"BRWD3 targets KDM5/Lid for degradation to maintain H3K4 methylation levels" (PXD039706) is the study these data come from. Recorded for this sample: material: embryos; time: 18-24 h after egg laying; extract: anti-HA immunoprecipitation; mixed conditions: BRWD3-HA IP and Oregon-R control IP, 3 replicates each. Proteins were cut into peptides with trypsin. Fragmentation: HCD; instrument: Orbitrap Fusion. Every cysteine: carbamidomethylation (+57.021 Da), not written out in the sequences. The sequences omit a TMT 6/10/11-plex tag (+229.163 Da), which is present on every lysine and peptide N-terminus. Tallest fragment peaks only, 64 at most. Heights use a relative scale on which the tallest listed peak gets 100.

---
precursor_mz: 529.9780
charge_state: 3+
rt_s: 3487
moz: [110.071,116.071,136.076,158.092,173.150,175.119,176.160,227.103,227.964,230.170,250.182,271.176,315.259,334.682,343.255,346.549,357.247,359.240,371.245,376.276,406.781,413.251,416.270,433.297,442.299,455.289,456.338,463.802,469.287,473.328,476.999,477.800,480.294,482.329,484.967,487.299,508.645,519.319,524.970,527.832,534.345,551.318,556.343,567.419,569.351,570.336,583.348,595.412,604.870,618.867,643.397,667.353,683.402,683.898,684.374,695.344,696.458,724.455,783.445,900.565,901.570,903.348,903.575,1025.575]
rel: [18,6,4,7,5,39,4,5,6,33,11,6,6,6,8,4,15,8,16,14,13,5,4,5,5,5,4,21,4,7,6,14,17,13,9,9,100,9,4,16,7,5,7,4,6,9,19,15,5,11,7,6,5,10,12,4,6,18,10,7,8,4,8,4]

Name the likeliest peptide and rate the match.
LRLEVNM[Oxidation]QALR - 99%

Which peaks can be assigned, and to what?
508.645: parent-64^3, 175.119: y1, 230.170: whole tag, 724.455: b4-17, 371.245: b4^2, 595.412: b3-17, 477.800: b6^2, 482.329: b2-17, 684.374: y6-64, 250.182: b2^2, 783.445: y7-64, 487.299: y4, 570.336: y5-64, 359.240: y3, 343.255: b1, 158.092: y1-17, 315.259: a1, 271.176: y2-17, 551.318: b7^2, 469.287: b6-17^2, 1025.575: y9-64

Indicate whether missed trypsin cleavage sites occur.
1, namely after R2.

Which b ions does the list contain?
b1, b2, b4, b6 and b7.

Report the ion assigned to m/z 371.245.
The peak at m/z 371.245 comes from b4^2, that is, the first 4 residues (LRLE), charge 2+.